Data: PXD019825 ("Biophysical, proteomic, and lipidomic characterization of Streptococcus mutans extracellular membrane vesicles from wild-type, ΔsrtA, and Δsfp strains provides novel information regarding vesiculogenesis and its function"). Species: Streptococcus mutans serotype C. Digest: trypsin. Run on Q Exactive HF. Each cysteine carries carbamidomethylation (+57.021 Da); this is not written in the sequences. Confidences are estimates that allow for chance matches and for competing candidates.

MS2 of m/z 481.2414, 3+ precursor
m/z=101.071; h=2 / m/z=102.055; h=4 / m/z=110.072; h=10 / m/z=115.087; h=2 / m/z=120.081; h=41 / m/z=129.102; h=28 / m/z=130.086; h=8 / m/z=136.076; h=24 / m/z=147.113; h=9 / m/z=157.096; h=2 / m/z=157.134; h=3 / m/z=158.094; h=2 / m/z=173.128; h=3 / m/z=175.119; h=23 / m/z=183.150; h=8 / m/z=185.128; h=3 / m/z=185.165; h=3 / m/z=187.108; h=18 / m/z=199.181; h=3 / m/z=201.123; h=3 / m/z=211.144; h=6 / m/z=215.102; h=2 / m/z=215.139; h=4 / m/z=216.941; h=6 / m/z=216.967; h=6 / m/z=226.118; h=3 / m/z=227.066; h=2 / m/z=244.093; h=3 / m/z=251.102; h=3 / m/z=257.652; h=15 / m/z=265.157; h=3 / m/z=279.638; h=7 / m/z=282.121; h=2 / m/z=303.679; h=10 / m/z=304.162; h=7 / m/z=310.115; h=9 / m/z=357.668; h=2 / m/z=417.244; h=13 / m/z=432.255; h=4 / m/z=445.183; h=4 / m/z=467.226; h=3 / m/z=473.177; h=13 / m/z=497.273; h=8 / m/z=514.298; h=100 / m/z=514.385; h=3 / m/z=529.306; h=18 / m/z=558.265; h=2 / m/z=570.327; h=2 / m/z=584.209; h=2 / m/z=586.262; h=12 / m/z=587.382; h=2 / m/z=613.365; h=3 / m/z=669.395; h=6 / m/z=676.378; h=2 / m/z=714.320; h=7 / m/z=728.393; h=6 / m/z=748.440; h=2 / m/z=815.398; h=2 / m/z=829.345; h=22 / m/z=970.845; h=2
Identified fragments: y1 +R at 175.119 | y2 +E at 304.162 | y3 +L at 417.244 | y4 +P at 514.298 | y4^2 at 257.652 | y5 +V at 613.365 | y6 +D at 728.393 | b3 +N[Deamidated]GH at 310.115 | b4 +Y at 473.177 | b5 +L at 586.262 | b6 +Q at 714.320 | b6^2 at 357.668 | b7 +D at 829.345 | y1-17 at 158.094 | y4-17 at 497.273 | a3 at 282.121 | a4 at 445.183 | a5 at 558.265 | internal-PL-28 at 183.150 | internal-DV-28 at 187.108 | internal-PL at 211.144 | internal-DV at 215.102 | internal-QD at 244.093 | immonium Q at 101.071 | immonium E at 102.055 | immonium H at 110.072 | immonium Y at 136.076
Assignment: N[Deamidated]GHYLQDVPLER (confident)
Mods: deamidation on N1; Chemical formula: C63H96N18O21; Precursor mass error: +1.8 ppm; Share of listed intensity explained: 62%; Bonds covered: 9 of 11; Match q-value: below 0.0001; Precursor neutral mass: 1440.702 Da; Order not shown by the fragments: N1-H3